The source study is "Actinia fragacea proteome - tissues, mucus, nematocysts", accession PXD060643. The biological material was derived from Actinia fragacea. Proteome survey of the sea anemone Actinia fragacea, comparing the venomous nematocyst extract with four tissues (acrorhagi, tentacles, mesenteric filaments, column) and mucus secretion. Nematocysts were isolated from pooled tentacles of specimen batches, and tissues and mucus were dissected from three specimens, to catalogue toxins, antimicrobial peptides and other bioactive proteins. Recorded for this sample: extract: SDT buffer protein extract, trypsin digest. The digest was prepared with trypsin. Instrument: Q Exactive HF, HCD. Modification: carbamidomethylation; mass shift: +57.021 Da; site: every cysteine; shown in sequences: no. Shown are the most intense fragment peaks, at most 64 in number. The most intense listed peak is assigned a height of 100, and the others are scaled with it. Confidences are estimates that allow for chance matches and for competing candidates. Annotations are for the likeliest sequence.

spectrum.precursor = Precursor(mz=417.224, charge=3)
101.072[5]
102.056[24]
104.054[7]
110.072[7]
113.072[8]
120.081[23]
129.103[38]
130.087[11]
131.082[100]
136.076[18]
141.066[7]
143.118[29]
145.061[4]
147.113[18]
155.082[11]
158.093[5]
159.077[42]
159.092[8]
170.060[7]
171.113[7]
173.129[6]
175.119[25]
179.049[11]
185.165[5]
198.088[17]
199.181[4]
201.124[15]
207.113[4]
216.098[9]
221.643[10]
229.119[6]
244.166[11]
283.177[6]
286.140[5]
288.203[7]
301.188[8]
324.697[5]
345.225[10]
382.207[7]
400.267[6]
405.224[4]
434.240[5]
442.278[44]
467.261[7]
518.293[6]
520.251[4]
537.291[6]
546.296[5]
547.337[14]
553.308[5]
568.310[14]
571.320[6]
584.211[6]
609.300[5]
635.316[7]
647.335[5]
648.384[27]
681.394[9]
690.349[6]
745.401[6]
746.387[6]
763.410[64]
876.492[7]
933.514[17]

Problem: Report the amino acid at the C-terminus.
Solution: Lysine, written K.

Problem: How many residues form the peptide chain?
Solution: Number of residues: 12.

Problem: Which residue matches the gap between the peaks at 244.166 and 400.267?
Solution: The observed gap, 156.101, agrees with the residue mass of arginine (R), 156.101.

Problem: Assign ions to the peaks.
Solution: y1 147.113 | y2 244.166 | y3 400.267 | y4 547.337 | y5 648.384 | y5++ 324.697 | y6 763.410 | y6++ 382.207 | y7 876.492 | y8 933.514 | y8++ 467.261 | y10++ 546.296 | b2 159.077 | b3 216.098 | y1-H2O 129.103 | y1-NH3 130.087 | y6-H2O 745.401 | y6-NH3 746.387 | y10-H2O++ 537.291 | b2-H2O 141.066 | b3-H2O 198.088 | a2 131.082 | int GI-CO 143.118 | int GI 171.113 | int ID-CO 201.124 | int ID 229.119 | int GID 286.140 | int TFR 405.224 | int DTFR 520.251 | imm F 120.081

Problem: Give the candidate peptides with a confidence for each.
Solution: SAGTGIDTFRPK (very strong, 99%)

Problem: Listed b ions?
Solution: b2 and b3.